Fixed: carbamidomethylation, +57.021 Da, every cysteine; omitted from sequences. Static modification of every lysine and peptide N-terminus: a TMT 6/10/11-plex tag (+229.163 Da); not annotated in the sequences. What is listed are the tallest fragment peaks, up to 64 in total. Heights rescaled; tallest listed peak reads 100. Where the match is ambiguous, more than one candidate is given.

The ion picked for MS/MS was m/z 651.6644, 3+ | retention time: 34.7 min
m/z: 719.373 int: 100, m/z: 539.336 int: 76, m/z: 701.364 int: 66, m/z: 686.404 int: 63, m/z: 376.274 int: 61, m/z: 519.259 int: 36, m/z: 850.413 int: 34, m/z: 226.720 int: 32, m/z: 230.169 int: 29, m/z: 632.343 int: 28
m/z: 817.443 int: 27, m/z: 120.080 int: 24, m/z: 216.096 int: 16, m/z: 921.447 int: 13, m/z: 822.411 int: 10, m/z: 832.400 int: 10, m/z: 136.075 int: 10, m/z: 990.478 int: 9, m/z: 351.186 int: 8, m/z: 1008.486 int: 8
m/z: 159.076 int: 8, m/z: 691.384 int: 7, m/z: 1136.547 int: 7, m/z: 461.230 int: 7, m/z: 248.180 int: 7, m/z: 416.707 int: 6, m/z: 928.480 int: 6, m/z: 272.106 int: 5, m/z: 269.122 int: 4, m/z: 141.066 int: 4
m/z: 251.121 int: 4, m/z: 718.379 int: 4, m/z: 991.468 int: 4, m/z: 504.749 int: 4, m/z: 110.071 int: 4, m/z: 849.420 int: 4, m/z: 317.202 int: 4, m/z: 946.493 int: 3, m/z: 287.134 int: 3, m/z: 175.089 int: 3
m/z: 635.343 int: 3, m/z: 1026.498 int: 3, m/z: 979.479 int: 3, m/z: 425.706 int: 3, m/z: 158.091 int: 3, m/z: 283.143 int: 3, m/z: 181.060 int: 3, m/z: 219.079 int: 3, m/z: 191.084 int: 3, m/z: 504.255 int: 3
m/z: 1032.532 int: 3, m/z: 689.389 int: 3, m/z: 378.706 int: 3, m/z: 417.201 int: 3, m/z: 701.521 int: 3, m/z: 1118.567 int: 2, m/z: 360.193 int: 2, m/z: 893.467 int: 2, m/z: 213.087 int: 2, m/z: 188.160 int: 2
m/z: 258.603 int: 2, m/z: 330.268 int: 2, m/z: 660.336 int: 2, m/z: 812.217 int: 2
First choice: SSDLSMASQMFYK (99%)
Molecular formula: C80[13C]8H139N17[15N]2O26S2
Error: -3.9 ppm
Cleavages seen: 11 of 12
Precursor neutral mass: 1951.971 Da
What each peak is: 376.274: y1, 539.336: y2, 686.404: y3, 817.443: y4, 1032.532: y6, 317.202: b1, 519.259: b3, 632.343: b4, 719.373: b5, 850.413: b6, 921.447: b7, 1008.486: b8, 1136.547: b9, 928.480: y5-NH3, 701.364: b5-H2O, 832.400: b6-H2O, 990.478: b8-H2O, 691.384: a5, 822.411: a6, 893.467: a7, 141.066: AS-H2O internal, 159.076: AS internal, 191.084: SM-CO internal, 216.096: SQ internal, 219.079: SM internal, 269.122: ASQ-H2O internal, 287.134: ASQ internal, 120.080: immonium F, 136.075: immonium Y, 230.169: tag ion, 991.468: b8-H2O isotope

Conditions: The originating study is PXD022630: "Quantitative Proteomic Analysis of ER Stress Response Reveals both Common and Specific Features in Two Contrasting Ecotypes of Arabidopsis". The sample under study is from Arabidopsis thaliana. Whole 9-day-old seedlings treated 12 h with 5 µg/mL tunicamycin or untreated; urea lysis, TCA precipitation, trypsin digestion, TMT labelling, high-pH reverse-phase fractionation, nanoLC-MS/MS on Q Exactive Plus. Experimental condition: material: whole seedlings. Enzyme used for proteolysis: trypsin. Fragment ions were generated by HCD.